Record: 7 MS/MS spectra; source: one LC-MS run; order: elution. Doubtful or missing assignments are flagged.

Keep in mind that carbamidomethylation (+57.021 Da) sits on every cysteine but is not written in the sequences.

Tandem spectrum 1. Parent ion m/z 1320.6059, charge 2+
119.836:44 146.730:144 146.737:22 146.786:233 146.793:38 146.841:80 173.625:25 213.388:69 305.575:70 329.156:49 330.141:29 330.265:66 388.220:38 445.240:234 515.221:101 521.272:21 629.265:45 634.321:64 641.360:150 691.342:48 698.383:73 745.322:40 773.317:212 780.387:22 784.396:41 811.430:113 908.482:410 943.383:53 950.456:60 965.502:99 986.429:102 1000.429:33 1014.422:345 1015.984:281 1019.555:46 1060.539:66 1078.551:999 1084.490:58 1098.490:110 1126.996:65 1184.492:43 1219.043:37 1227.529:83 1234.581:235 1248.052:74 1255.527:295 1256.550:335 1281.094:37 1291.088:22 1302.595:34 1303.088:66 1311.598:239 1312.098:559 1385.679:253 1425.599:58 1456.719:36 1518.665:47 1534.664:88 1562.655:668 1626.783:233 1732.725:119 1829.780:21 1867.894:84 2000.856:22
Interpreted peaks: 388.220 -> y4, 445.240 -> y5, 641.360 -> y7, 698.383 -> y8, 811.430 -> y9, 908.482 -> y10, 965.502 -> y11, 1078.551 -> y12, 1385.679 -> y15, 1456.719 -> y16, 1626.783 -> y18, 1867.894 -> y21, 1234.581 -> y27(2+), 329.156 -> b3, 515.221 -> b5, 629.265 -> b6, 773.317 -> b8, 943.383 -> b10, 1014.422 -> b11, 1184.492 -> b13, 1255.527 -> b14, 1425.599 -> b16, 1562.655 -> b17, 1732.725 -> b19, 1829.780 -> b20, 1000.429 -> b22(2+), 1098.490 -> b24(2+), 1126.996 -> b25(2+), 1219.043 -> b27(2+), 1060.539 -> y12-18, 745.322 -> a8, 986.429 -> a11, 1227.529 -> a14, 1534.664 -> a17, 1311.598 -> parent-18(2+), 1312.098 -> parent-17(2+), 521.272 -> int PP[+15.9949]GPVG
Proposed peptide: GDRGENGSP[+15.9949]GAP[+15.9949]GAP[+15.9949]GHP[+15.9949]GPP[+15.9949]GPVGPSGK
Certainty: fair, 75%
Next best: something else - speculative, 25%

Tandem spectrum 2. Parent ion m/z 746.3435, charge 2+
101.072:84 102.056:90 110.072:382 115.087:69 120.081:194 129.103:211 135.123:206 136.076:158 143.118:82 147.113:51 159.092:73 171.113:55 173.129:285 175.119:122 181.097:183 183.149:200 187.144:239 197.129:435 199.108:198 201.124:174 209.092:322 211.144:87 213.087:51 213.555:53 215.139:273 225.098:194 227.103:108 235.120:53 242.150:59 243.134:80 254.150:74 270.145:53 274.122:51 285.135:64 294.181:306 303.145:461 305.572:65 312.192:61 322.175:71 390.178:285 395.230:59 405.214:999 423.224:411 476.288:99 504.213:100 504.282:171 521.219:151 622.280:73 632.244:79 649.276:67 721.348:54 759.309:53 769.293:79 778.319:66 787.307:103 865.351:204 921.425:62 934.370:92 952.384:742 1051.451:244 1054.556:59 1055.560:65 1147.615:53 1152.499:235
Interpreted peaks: 303.145 -> y2, 390.178 -> y3, 521.219 -> y4, 649.276 -> y5, 778.319 -> y6, 865.351 -> y7, 952.384 -> y8, 1051.451 -> y9, 1152.499 -> y10, 227.103 -> b2, 285.135 -> y2-18, 632.244 -> y5-17, 934.370 -> y8-18, 209.092 -> b2-18, 322.175 -> b3-18, 423.224 -> b4-18, 102.056 -> a1, 199.108 -> a2, 312.192 -> a3, 173.129 -> int TV-28, 183.149 -> int PI-28, 187.144 -> int IT-28, 197.129 -> int IT-18, 201.124 -> int TV, 211.144 -> int PI, 215.139 -> int IT, 225.098 -> int SH, 101.072 -> imm(Q), 110.072 -> imm(H), 120.081 -> imm(F)
Proposed peptide: EPITVSSEQMSHF
Certainty: firm, 99%
Next best: -
Calculated mass: 1490.6711 Da; Organism: Mus musculus

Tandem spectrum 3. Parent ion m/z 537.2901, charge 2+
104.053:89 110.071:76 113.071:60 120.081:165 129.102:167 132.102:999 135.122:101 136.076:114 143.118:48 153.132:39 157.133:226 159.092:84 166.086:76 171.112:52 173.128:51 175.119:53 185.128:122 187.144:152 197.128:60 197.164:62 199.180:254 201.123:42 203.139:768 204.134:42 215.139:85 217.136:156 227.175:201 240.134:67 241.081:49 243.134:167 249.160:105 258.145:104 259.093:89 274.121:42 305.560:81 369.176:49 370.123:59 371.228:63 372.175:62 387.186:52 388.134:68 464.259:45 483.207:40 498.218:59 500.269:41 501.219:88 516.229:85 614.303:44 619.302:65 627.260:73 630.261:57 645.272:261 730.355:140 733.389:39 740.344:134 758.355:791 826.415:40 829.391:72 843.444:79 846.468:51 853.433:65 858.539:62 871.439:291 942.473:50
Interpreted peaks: 132.102 -> y1, 203.139 -> y2, 258.145 -> b2, 387.186 -> b3, 516.229 -> b4, 645.272 -> b5, 758.355 -> b6, 871.439 -> b7, 942.473 -> b8, 185.128 -> y2-18, 240.134 -> b2-18, 369.176 -> b3-18, 498.218 -> b4-18, 627.260 -> b5-18, 740.344 -> b6-18, 853.433 -> b7-18, 843.444 -> a7, 199.180 -> int LI-28, 215.139 -> int EL-28, 227.175 -> int LI, 241.081 -> int EE-18, 243.134 -> int EL, 259.093 -> int EE, 370.123 -> int EEE-18, 372.175 -> int EEL, 388.134 -> int EEE, 501.219 -> int EEEL
Proposed peptide: KEEEELIAL
Certainty: firm, 99%
Next best: -
Calculated mass: 1072.5652 Da

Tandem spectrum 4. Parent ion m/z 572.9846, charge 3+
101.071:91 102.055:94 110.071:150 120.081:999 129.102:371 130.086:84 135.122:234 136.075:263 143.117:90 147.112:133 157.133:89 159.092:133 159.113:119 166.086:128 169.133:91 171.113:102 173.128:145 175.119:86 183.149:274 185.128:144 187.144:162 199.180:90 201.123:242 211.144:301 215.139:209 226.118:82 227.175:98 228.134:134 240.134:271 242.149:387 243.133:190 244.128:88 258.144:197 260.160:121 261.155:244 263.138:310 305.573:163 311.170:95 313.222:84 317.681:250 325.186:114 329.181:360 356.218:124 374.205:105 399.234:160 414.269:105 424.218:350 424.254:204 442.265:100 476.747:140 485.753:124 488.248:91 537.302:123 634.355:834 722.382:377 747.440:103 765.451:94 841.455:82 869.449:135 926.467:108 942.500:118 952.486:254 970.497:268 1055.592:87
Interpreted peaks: 147.112 -> y1, 261.155 -> y2, 424.218 -> y3, 537.302 -> y4, 634.355 -> y5, 317.681 -> y5(2+), 747.440 -> y6, 243.133 -> b2, 399.234 -> b3, 722.382 -> b6, 869.449 -> b7, 970.497 -> b8, 485.753 -> b8(2+), 129.102 -> y1-18, 130.086 -> y1-17, 244.128 -> y2-17, 240.134 -> b4-17(2+), 952.486 -> b8-18, 476.747 -> b8-18(2+), 215.139 -> a2, 841.455 -> a7, 942.500 -> a8, 183.149 -> int LP-28, 211.144 -> int LP, 374.205 -> int PLY, 488.248 -> int PLYN, 102.055 -> imm(E), 120.081 -> imm(F), 136.075 -> imm(Y)
Proposed peptide: LERPPEFTLPLYNK
Certainty: firm, 99%
Next best: -
Calculated mass: 1715.9247 Da; Organism: Mus musculus

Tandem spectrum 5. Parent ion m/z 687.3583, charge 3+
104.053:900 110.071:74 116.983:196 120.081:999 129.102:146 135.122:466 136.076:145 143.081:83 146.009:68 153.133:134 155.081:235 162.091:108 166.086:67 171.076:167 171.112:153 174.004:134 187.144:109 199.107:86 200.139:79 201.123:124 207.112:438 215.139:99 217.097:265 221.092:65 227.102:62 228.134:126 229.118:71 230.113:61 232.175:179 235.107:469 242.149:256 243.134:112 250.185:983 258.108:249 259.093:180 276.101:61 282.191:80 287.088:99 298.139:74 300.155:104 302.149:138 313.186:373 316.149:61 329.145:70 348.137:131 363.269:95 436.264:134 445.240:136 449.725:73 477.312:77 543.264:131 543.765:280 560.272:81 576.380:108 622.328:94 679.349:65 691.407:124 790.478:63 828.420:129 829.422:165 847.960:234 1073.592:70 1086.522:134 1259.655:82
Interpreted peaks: 153.133 -> y1, 250.185 -> y2, 363.269 -> y3, 477.312 -> y4, 576.380 -> y5, 691.407 -> y6, 790.478 -> y7, 1073.592 -> y10, 1259.655 -> y12, 847.960 -> y16(2+), 235.107 -> b2, 135.122 -> y1-18, 232.175 -> y2-18, 217.097 -> b2-18, 348.137 -> b3-18, 207.112 -> a2, 155.081 -> int PG, 199.107 -> int PE-28, 200.139 -> int NL-28, 201.123 -> int EV-28, 227.102 -> int PE, 228.134 -> int NL, 229.118 -> int EV, 282.191 -> int FK[+6.0201], 302.149 -> int PGF, 329.145 -> int DVN, 436.264 -> int PGFK[+6.0201], 622.328 -> int PGFK[+6.0201]GE, 104.053 -> imm(M), 120.081 -> imm(F)
Proposed peptide: FSMPGFK[+6.0201]GEGPEVDVNLPK[+6.0201]
Certainty: firm, 99%
Next best: -
Calculated mass: 2059.0487 Da; Organism: Mus musculus

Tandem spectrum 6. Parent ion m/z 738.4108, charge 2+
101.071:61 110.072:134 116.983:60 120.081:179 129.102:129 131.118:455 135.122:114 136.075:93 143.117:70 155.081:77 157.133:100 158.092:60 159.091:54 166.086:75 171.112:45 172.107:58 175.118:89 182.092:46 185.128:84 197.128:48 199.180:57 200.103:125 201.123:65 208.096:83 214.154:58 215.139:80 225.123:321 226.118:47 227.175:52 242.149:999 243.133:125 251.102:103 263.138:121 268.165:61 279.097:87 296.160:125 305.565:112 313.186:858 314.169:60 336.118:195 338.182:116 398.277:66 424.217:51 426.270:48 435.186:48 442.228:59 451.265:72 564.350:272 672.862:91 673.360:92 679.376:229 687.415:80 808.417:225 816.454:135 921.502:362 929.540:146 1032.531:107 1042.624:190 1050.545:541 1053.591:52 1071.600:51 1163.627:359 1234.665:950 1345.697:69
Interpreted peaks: 338.182 -> y2, 451.265 -> y3, 564.350 -> y4, 679.376 -> y5, 808.417 -> y6, 921.502 -> y7, 1050.545 -> y8, 1163.627 -> y9, 1234.665 -> y10, 242.149 -> b2, 313.186 -> b3, 426.270 -> b4, 1032.531 -> y8-18, 1345.697 -> y11-17, 672.862 -> y11-18(2+), 225.123 -> b2-17, 296.160 -> b3-17, 214.154 -> a2, 398.277 -> a4, 157.133 -> int AI-28, 172.107 -> int QA-28, 185.128 -> int AI, 199.180 -> int LL-28, 200.103 -> int QA, 215.139 -> int IE-28, 227.175 -> int LL, 243.133 -> int IE, 314.169 -> int AIE, 442.228 -> int QAIE, 101.071 -> imm(Q), 136.075 -> imm(Y), 673.360 -> y11-18(2+) iso1
Proposed peptide: IQAIELEDLLRY
Certainty: firm, 99%
Next best: -
Calculated mass: 1474.8031 Da; Organism: Mus musculus

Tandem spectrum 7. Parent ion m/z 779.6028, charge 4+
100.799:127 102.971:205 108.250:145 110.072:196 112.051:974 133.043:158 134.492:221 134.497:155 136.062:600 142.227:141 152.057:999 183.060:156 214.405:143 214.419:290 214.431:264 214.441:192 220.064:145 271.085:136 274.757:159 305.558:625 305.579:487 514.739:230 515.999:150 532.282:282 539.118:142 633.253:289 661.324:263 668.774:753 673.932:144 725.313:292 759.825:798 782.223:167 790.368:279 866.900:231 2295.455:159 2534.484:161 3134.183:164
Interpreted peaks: 532.282 -> y5, 661.324 -> y6, 790.368 -> y7, 633.253 -> b11(2+), 668.774 -> b12(2+), 725.313 -> b13(2+), 759.825 -> b14-18(2+), 110.072 -> imm(H), 133.043 -> imm(C(cam))
Proposed peptide: AMLHQEGHMDDALSLTRCQQ[+0.9840]EESQAAR via the M+2 peak
Certainty: speculative, 25%
Next best: AMLHQEGHMDDALSLTRCQ[+0.9840]QEESQAAR via the M+2 peak - speculative, 20%; AMLHQEGHMDDALSLTRCQQEESQAAR via the M+3 peak - speculative, 10%; something else - tentative, 45%
A deamidated peptide is hard to tell from a heavier isotope of the unmodified one.

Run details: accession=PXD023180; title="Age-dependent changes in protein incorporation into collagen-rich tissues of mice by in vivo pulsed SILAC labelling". Material from Mus musculus was analysed. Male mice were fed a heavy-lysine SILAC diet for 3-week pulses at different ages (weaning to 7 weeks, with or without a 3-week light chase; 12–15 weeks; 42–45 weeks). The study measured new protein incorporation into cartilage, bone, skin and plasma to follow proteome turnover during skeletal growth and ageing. The sample: treatment: pulsed SILAC heavy lysine diet. Protease: trypsin. Note that fragmentation was by HCD.